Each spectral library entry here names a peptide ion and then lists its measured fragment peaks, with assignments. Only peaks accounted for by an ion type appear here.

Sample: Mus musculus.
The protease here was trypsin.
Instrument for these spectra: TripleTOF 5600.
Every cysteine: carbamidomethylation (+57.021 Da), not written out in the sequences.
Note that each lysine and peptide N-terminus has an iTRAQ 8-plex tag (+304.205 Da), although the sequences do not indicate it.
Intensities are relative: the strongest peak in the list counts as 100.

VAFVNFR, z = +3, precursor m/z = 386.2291
158.092 40 y1-NH3
175.119 54 y1
191.117 48 internal-AF-CO
214.119 17 internal-VN
219.112 26 internal-AF
234.123 46 internal-NF-CO
262.118 20 internal-NF
305.162 41 y2-NH3
305.211 40 cleaved tag
318.179 9 internal-AFV
322.185 16 y2
361.186 10 internal-FVN
376.280 20 a1
404.279 97 b1
419.205 34 y3-NH3
436.231 68 y3
447.330 10 a2
475.318 70 b2
518.282 9 y4-NH3
535.295 100 y4
594.395 10 a3
622.381 10 b3
682.369 63 y5
753.398 36 y6
Confidence: almost certain

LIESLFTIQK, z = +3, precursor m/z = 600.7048
390.299 14 a1
418.304 74 b1
451.310 100 y1
503.387 17 a2
531.375 47 b2
562.340 38 y2-NH3
579.373 60 y2
660.413 74 b3
729.445 56 b4-H2O
747.453 94 b4
793.513 22 y4
842.525 34 b5-H2O
860.539 34 b5
1007.613 27 b6
1090.644 35 b7-H2O
Confidence: almost certain

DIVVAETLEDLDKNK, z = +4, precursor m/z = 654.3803
420.238 80 b1
451.320 8 y1
505.323 16 a2
533.325 92 b2
565.359 14 y2
604.393 9 a3
614.394 8 b3-H2O
632.387 100 b3
670.899 8 y6^2
731.467 48 b4
735.427 8 y7^2
802.493 20 b5
931.543 12 b6
1014.569 10 b7-H2O
1032.575 12 b7
1582.920 12 y8
Confidence: almost certain

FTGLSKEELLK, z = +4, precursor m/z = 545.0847
424.286 13 a1
451.313 100 y1
452.276 44 b1
535.314 17 b2-H2O
553.324 12 b2
564.397 43 y2
592.330 19 b3-H2O
610.346 69 b3
649.381 14 internal-SKE
677.486 11 y3
686.406 10 b7^2
723.436 13 b4
778.417 10 internal-SKEE
806.532 7 y4
807.472 8 b9^2
935.568 8 y5
1242.761 14 b6
1500.848 27 b8
Confidence: almost certain

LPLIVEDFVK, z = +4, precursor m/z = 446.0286
305.210 22 cleaved tag
324.226 7 internal-PLI
342.203 4 internal-IVE
344.144 7 internal-VED
390.300 8 a1
418.294 100 b1
423.298 6 internal-PLIV
451.313 73 y1
550.382 18 y2
600.432 7 a3
628.436 41 b3
667.362 10 internal-PLIVED
713.517 7 a4
741.516 21 b4
840.588 5 b5
1084.654 8 b7
Confidence: almost certain